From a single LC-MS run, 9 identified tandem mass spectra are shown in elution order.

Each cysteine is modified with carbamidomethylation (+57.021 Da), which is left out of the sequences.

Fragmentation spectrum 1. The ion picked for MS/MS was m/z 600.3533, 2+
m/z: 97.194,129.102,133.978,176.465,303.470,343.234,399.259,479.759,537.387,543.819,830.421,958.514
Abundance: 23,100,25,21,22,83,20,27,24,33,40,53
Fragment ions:
343.234: y3
830.421: y8
958.514: y9
479.759: y9^2
543.819: y10^2
129.102: y1-H2O
Top hit: LKKGEVSDPVK
How sure: 90%
Modified residues: none
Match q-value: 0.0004
Protein's organism: Bacillus atrophaeus

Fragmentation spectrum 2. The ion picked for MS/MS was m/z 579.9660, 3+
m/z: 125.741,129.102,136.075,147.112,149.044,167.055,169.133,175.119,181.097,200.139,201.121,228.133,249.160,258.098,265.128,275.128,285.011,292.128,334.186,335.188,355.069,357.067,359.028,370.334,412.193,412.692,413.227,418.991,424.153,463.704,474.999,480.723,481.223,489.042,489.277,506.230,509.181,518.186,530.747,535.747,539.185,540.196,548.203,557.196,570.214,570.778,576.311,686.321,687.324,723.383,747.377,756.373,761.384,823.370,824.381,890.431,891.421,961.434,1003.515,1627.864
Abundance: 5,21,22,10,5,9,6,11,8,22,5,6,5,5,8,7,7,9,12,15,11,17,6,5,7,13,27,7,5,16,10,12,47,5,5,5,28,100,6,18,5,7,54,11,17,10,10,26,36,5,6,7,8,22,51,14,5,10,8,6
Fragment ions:
175.119: y1
489.277: y5
576.311: y6
761.384: y8
890.431: y9
1003.515: y10
228.133: b2
200.139: a2
136.075: imm(Y)
Top hit: NIEYSKIENASGGTVR
How sure: 90%
Modified residues: none
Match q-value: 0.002
Protein's organism: Bacillus atrophaeus

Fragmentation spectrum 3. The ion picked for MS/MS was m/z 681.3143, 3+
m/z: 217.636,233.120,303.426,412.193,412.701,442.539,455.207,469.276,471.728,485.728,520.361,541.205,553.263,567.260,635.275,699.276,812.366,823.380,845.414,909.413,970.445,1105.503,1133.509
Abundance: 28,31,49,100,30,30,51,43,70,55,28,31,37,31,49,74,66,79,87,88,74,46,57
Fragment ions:
699.276: y6
812.366: y7
909.413: y8
455.207: y8^2
233.120: b4^2
823.380: b8
412.193: b8^2
970.445: b9
485.728: b9^2
1133.509: b10
567.260: b10^2
635.275: y6-CH4SO
845.414: y8-CH4SO
Top hit: RNHGVDSGFYPLGSCTM[Oxidation]K
How sure: 90%
Modified residues: oxidation on M17
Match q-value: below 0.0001
Protein's organism: Bacillus atrophaeus

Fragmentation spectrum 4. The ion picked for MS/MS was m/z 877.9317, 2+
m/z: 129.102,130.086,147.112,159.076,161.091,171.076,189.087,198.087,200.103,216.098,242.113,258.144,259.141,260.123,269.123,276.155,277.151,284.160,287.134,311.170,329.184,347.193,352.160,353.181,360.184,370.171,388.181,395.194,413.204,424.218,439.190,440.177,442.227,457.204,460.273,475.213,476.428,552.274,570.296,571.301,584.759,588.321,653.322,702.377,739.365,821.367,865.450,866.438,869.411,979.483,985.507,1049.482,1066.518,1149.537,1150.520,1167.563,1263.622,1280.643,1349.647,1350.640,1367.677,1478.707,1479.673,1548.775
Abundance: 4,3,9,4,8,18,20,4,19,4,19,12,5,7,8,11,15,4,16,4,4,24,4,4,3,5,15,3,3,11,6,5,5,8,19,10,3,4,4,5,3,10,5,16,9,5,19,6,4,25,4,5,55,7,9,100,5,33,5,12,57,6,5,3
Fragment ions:
147.112: y1
276.155: y2
347.193: y3
460.273: y4
702.377: y6
979.483: y8
1066.518: y9
1167.563: y10
1280.643: y11
1367.677: y12
189.087: b2
260.123: b3
388.181: b4
475.213: b5
129.102: y1-H2O
130.086: y1-NH3
258.144: y2-H2O
329.184: y3-H2O
571.301: y5-NH3
1049.482: y9-NH3
1263.622: y11-NH3
1350.640: y12-NH3
1478.707: y13-NH3
739.365: y13-H2O^2
1548.775: y14-H2O
171.076: b2-H2O
242.113: b3-H2O
370.171: b4-H2O
457.204: b5-H2O
161.091: a2
869.411: precursor-NH3^2
159.076: SA internal
198.087: QS-H2O internal
200.103: AQ internal
216.098: QS internal
269.123: SAQ-H2O internal
287.134: SAQ internal
442.227: QLAE internal
Top hit: TSAQSLTSNYNQLAEK
How sure: 99%
Modified residues: none
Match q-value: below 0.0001
Protein's organism: Bacillus atrophaeus

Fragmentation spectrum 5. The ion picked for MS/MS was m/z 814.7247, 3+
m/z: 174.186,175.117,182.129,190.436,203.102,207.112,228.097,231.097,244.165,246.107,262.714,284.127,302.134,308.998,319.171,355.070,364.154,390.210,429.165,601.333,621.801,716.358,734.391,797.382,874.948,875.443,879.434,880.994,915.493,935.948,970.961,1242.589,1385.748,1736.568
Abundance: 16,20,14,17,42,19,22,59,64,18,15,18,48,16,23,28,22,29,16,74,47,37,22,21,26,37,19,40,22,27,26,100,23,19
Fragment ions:
175.117: y1
601.333: y5
716.358: y6
915.493: y8
1242.589: y11
621.801: y11^2
231.097: b2
302.134: b3
284.127: b3-H2O
797.382: b8-H2O
203.102: a2
Top hit: TEAAEALENASLPDDAKDPEISR
How sure: 90%
Modified residues: none
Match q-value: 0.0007
Protein's organism: Bacillus atrophaeus

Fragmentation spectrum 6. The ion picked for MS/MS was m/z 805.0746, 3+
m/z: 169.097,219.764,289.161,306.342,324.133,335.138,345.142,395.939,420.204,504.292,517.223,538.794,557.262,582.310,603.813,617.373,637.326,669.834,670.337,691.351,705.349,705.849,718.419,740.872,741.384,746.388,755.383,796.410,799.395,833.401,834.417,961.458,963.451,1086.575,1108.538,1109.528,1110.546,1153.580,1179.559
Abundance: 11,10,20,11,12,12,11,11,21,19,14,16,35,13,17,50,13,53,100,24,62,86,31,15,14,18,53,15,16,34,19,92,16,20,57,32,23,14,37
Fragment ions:
289.161: y3
420.204: y4
557.262: y5
670.337: y6
833.401: y7
961.458: y9
1108.538: y10
1179.559: y11
504.292: b4
617.373: b5
718.419: b6
538.794: b9^2
582.310: b10^2
755.383: b14^2
746.388: b14-H2O^2
799.395: precursor-NH3^3
345.142: DSAA internal
Top hit: RFTVLTKDDSAAFGAYLHMGGR
How sure: 99%
Modified residues: none
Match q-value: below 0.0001
Protein's organism: Bacillus atrophaeus

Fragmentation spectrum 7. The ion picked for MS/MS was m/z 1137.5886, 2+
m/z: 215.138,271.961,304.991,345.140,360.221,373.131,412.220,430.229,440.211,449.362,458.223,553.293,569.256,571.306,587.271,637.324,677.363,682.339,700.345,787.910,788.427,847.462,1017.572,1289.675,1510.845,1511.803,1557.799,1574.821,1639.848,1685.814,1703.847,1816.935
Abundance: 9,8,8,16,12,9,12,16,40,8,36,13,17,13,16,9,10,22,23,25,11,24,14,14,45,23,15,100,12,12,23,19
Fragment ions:
360.221: y4
677.363: y7
847.462: y9
1017.572: y11
1289.675: y14
1574.821: y17
787.910: y17^2
1703.847: y18
1816.935: y19
345.140: b4
458.223: b5
571.306: b6
700.345: b7
1557.799: y17-NH3
1639.848: y18-CH4SO
1685.814: y18-H2O
440.211: b5-H2O
553.293: b6-H2O
682.339: b7-H2O
430.229: a5
215.138: TI internal
Top hit: AGDTIIEPTSGNTGIGLAM[Oxidation]VAAAK
How sure: 90%
Modified residues: oxidation on M19
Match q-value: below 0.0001
Protein's organism: Bacillus atrophaeus

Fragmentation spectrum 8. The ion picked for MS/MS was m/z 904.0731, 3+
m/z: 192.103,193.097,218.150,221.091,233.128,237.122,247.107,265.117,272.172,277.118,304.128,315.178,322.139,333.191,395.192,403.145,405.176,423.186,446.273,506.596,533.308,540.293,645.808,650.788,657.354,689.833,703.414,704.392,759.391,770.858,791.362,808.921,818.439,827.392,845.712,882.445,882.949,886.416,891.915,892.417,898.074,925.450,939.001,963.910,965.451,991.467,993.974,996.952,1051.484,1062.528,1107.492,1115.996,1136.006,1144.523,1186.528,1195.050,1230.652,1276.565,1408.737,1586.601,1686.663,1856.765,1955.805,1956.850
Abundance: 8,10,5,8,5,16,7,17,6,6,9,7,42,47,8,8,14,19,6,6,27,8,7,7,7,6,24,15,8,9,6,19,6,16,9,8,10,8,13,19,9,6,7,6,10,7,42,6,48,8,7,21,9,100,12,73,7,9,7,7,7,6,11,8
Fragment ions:
333.191: y2
446.273: y3
533.308: y4
703.414: y6
818.439: y7
770.858: y12^2
827.392: y13^2
891.915: y14^2
965.451: y15^2
993.974: y16^2
1051.484: y17^2
1115.996: y18^2
1144.523: y19^2
1195.050: y20^2
1276.565: y21^2
322.139: b3
423.186: b4
315.178: y2-H2O
1107.492: y18-NH3^2
1136.006: y19-NH3^2
1186.528: y20-NH3^2
304.128: b3-H2O
405.176: b4-H2O
395.192: a4
898.074: precursor-H2O^3
193.097: GY-CO internal
221.091: GY internal
237.122: YT-CO internal
247.107: YT-H2O internal
265.117: YT internal
277.118: FE internal
403.145: TGED internal
892.417: y14^2 iso1
Top hit: TGYTGEDGFELYCRNEDAVSLWK
How sure: 99%
Modified residues: only the fixed ones
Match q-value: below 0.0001
Protein's organism: Bacillus atrophaeus

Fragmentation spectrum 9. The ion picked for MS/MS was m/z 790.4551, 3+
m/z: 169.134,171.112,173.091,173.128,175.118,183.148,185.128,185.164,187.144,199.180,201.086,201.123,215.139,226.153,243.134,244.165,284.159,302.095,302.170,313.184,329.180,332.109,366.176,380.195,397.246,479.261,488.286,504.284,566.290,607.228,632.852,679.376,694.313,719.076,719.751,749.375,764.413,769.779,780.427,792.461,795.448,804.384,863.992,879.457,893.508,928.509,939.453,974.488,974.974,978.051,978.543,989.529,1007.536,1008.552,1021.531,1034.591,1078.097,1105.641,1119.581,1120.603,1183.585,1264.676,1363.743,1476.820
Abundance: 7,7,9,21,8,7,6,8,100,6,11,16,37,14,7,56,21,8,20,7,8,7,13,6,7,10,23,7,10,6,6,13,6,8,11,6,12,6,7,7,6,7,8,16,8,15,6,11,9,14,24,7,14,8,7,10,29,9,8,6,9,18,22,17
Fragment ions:
244.165: y2
488.286: y4
879.457: y7
504.284: y8^2
1264.676: y11
632.852: y11^2
1363.743: y12
1476.820: y13
863.992: y15^2
928.509: y16^2
978.051: y17^2
1034.591: y18^2
1078.097: y19^2
719.076: y19^3
215.139: b2
302.170: b3
780.427: b7
893.508: b8
1105.641: b10
226.153: y2-H2O
989.529: y8-H2O
284.159: b3-H2O
397.246: b4-H2O
187.144: a2
171.112: GI internal
173.128: LS-CO internal
201.123: LS internal
366.176: VEH internal
479.261: IVEH internal
Top hit: TLSIVEHIIVSGIKDYLPFPK
How sure: 99%
Modified residues: none
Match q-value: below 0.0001
Protein's organism: Bacillus atrophaeus

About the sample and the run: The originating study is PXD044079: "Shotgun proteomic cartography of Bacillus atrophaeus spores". Taxon: Bacillus atrophaeus ATCC 9372. Experimental condition: strain: ATCC 9372; material: spores; extract: SDS-PAGE single band, trypsin digest. Proteolysis was carried out with trypsin. Acquisition instrument: Q Exactive HF.